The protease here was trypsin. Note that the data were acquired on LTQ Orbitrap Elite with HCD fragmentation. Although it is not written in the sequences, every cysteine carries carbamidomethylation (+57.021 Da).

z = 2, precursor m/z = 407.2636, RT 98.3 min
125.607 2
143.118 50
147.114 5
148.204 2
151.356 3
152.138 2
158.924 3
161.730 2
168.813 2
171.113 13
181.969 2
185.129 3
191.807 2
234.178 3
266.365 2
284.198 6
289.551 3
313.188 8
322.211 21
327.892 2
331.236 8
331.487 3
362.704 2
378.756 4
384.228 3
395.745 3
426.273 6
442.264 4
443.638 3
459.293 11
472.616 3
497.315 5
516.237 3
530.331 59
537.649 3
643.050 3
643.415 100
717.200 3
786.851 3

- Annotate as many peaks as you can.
  147.114: y1 +K | 331.236: y3 +LA | 459.293: y4 +Q | 530.331: y5 +A | 643.415: y6 +L | 322.211: y6^2+ | 378.756: y7^2+ +L | 171.113: b2 +GL | 284.198: b3 +L | 442.264: y4-17 | 143.118: a2 | 185.129: internal LA | 313.188: internal LAQ | 384.228: internal AQLA | 426.273: internal LLAQ

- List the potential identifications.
  GLLAQLAK
Confidence: high, 99%

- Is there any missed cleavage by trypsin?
  No missed sites.

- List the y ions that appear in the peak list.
  y1, y3, y4, y5, y6 and y7.

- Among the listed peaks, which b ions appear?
  b2 and b3.

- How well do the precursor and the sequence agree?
  The m/z should be 407.2633 in theory, so the error is +0.8 ppm.